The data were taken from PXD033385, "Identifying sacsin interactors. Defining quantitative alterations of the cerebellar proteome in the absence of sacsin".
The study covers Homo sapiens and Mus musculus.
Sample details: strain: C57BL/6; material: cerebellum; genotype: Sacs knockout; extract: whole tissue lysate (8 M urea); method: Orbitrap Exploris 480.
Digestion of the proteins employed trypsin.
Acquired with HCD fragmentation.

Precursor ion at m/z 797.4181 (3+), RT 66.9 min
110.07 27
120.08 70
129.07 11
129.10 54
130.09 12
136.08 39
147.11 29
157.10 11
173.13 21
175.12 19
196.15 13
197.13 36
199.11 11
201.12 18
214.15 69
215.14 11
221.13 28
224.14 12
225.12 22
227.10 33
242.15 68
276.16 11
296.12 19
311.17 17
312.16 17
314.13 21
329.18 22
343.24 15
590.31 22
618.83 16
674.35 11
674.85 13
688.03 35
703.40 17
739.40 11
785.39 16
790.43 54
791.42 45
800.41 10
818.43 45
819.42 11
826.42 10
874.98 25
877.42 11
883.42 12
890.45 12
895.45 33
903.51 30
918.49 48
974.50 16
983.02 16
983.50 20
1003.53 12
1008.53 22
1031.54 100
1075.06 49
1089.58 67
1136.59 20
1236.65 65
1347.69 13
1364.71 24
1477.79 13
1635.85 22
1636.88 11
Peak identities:
m/z 147.11: y(1) +K
m/z 276.16: y(2) +E
m/z 590.31: y(5) +GKE
m/z 703.40: y(6) +L
m/z 790.43: y(7) +S
m/z 903.51: y(8) +L
m/z 1089.58: y(10) +GE
m/z 1236.65: y(11) +F
m/z 618.83: y(11)²⁺
m/z 1364.71: y(12) +Q
m/z 1477.79: y(13) +L
m/z 739.40: y(13)²⁺
m/z 1635.85: y(15) +GT
m/z 818.43: y(15)²⁺
m/z 874.98: y(16)²⁺ +L
m/z 918.49: y(17)²⁺ +S
m/z 983.02: y(18)²⁺ +E
m/z 1031.54: y(19)²⁺ +P
m/z 688.03: y(19)³⁺
m/z 1075.06: y(20)²⁺ +S
m/z 242.15: b(2) +QL
m/z 329.18: b(3) +S
m/z 129.10: y(1)-H2O
m/z 130.09: y(1)-NH3
m/z 1347.69: y(12)-NH3
m/z 674.35: y(12)-NH3²⁺
m/z 974.50: y(18)-NH3²⁺
m/z 224.14: b(2)-H2O
m/z 225.12: b(2)-NH3
m/z 311.17: b(3)-H2O
m/z 312.16: b(3)-NH3
m/z 895.45: b(9)-H2O
m/z 1008.53: b(10)-H2O
m/z 1136.59: b(11)-H2O
m/z 214.15: a(2)
m/z 791.42: p-H2O³⁺
m/z 173.13: internal-LS-CO
m/z 197.13: internal-TL-H2O
m/z 199.11: internal-PE-CO
m/z 201.12: internal-LS
m/z 215.14: internal-TL
m/z 227.10: internal-PE
m/z 296.12: internal-SPE-H2O
m/z 314.13: internal-SPE
m/z 120.08: imm F
m/z 674.85: y(12)-NH3²⁺ M+1
Assignment: QLSPESLGTLQFGELSLGKEEK - near certain, 99%
Mods: none
Calculated mass: 2389.2377 Da
Precursor mass error: -2.2 ppm
Intensity explained: 83%
Bonds covered: 16 of 21
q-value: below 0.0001
Protein match: Microtubule-associated protein 1A (Map1a, Q9QYR6)
Measured neutral mass: 2389.232 Da